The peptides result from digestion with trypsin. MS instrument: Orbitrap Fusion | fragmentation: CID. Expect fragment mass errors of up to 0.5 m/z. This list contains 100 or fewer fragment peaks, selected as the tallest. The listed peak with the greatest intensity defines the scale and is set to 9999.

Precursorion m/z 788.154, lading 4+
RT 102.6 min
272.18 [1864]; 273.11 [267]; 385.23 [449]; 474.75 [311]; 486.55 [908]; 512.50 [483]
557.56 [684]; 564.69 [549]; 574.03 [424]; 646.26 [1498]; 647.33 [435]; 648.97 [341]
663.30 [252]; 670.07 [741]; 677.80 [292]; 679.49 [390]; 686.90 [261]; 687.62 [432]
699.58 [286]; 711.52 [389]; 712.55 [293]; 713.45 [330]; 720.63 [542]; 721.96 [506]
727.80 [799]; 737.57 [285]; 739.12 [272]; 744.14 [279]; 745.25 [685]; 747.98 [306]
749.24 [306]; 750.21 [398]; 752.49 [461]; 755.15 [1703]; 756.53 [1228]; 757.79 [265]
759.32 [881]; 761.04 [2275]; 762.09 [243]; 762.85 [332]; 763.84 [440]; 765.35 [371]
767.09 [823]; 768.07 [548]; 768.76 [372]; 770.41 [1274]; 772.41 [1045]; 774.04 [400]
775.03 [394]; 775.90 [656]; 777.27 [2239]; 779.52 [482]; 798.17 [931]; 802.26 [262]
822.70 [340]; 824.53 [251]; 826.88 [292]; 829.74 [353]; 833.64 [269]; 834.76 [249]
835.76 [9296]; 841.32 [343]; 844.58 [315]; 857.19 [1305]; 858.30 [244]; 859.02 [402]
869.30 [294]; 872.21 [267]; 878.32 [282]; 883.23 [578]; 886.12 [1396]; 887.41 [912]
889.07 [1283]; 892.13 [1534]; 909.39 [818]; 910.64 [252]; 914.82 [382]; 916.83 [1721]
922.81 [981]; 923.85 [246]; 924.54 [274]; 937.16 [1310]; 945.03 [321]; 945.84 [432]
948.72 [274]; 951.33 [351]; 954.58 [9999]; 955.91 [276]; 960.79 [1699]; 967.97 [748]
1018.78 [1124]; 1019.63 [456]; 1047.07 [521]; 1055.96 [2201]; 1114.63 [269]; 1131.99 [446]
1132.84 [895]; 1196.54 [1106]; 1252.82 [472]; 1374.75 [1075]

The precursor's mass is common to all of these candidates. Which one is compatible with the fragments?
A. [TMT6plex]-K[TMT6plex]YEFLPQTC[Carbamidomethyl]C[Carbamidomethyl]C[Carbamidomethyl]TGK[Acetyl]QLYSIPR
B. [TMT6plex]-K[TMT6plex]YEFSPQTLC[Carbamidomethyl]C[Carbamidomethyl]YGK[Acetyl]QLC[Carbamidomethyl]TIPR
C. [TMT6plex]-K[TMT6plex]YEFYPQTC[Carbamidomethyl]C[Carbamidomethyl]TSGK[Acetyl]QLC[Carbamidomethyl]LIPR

[TMT6plex]-K[TMT6plex]YEFSPQTLC[Carbamidomethyl]C[Carbamidomethyl]YGK[Acetyl]QLC[Carbamidomethyl]TIPR, labeled B.

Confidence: 0.99
Peak annotations: 272.18 (y2+), 385.23 (y3+), 646.26 (y5+), 647.33 (y5+ M+1), 755.15 (b14+++), 759.32 (y6+), 777.27 (b9++), 835.76 (b16+++), 857.19 (b10++), 887.41 (y7+), 889.07 (b17+++), 922.81 (b18+++), 937.16 (b11++), 954.58 (b19-NH3+++ or b19-H2O+++), 1018.78 (b12++ or y16++), 1047.07 (b13++), 1114.63 (y9+), 1196.54 (b15++), 1252.82 (b16++)